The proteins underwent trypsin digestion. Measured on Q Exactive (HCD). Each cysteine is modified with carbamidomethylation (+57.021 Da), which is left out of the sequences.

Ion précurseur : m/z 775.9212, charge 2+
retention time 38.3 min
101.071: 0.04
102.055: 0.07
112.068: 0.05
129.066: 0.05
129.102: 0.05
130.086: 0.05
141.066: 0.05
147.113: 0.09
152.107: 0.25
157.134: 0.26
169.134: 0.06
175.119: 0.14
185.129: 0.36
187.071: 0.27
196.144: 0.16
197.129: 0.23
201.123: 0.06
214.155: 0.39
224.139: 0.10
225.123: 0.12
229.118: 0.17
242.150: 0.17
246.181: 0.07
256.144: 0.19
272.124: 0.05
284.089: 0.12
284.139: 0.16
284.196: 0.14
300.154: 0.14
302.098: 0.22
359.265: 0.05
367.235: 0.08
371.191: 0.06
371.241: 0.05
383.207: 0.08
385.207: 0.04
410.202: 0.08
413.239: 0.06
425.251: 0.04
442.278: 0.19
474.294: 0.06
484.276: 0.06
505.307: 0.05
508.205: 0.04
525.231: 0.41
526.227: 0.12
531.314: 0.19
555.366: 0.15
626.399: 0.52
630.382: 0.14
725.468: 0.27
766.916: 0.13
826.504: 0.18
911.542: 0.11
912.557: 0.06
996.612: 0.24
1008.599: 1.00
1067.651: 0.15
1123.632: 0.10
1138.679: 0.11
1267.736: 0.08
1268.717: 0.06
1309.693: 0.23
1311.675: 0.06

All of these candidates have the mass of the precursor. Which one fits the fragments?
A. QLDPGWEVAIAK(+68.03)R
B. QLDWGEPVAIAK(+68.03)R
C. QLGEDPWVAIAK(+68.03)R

Option: C; peptide: QLGEDPWVAIAK(+68.03)R.

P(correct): 99%
Fragment ions: {"y8": 1008.60, "y5": 626.40, "b5-H2O": 525.23, "a2": 214.16, "AI internal": 185.13, "GE internal": 187.07, "y6": 725.47, "AI-CO internal": 157.13, "y11": 1309.69, "GED internal": 302.10, "y3": 442.28, "PW-CO internal": 256.14, "b2": 242.15, "PW internal": 284.14, "y4": 555.37, "VAI internal": 284.20, "y1": 175.12, "LGE internal": 300.15, "parent-H2O^2": 766.92, "GED-H2O internal": 284.09, "b2-NH3": 225.12, "y7": 911.54, "b2-H2O": 224.14, "y9": 1123.63, "PWV internal": 383.21, "b4-H2O": 410.20, "immonium E": 102.06, "y2": 371.24, "y3-NH3": 425.25, "a1": 101.07}